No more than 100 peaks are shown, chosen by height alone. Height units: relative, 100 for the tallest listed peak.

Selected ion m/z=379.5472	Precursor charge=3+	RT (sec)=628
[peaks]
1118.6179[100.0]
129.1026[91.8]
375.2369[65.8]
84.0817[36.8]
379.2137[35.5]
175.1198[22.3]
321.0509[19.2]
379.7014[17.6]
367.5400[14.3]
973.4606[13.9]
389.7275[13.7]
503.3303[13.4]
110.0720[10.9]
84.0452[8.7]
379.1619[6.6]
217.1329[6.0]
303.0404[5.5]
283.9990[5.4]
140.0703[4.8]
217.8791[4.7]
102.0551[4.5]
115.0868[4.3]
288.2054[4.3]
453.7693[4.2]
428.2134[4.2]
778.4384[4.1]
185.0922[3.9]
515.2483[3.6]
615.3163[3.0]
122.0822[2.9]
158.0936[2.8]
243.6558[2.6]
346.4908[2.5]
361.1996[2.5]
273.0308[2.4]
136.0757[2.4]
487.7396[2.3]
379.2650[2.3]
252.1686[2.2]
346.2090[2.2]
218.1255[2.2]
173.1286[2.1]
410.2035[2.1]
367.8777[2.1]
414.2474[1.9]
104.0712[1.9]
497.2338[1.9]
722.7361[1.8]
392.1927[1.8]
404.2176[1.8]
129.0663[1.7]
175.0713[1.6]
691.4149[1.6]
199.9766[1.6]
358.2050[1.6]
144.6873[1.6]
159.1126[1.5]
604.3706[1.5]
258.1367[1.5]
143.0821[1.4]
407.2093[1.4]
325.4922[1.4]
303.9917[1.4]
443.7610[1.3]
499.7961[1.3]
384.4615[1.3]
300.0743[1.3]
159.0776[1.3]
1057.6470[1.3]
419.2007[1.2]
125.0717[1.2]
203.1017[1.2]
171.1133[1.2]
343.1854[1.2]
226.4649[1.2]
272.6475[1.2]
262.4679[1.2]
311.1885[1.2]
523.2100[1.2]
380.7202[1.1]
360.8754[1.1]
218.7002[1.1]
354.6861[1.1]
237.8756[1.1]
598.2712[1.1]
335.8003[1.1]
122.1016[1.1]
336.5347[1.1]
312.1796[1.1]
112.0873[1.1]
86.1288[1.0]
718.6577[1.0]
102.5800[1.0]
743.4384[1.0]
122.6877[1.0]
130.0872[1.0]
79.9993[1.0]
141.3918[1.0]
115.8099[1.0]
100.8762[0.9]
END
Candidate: ETKSSTKSLR
Confidence in the match: 99%
Intensity explained: 32%
Cleavages seen: 9 of 9
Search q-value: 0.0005
Protein: E3 ubiquitin-protein ligase TRIM62 (TRIM62, Q9BVG3)
Position in protein: 166-175
Taxon: Homo sapiens
Order not fixed by the main ion series: none
Peak identities:
y3	375.24
imm K-NH3	84.08
y1	175.12
y7 2+	389.73
y4	503.33
imm E-H2O	84.05
a1	102.06
y2	288.21
y8 2+	453.77
b4-H2O	428.21
y7	778.44
b5-H2O	515.25
y1-NH3	158.09
y4-NH3 2+	243.66
y4 2+	252.17
y6 2+	346.21
int. TKSS	404.22
y6	691.41
y3-NH3	358.21
y5	604.37
a2	203.10
y9 3+	336.53
imm R-NH3	112.09

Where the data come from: organism=Homo sapiens. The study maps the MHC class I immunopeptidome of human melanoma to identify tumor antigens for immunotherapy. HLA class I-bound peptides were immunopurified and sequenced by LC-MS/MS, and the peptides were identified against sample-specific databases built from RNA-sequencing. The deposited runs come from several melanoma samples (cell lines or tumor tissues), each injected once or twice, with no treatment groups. Conditions of this sample: extract: MHC class I immunoprecipitated peptides. The peptides were analyzed without enzymatic digestion. Instrument | orbitrap.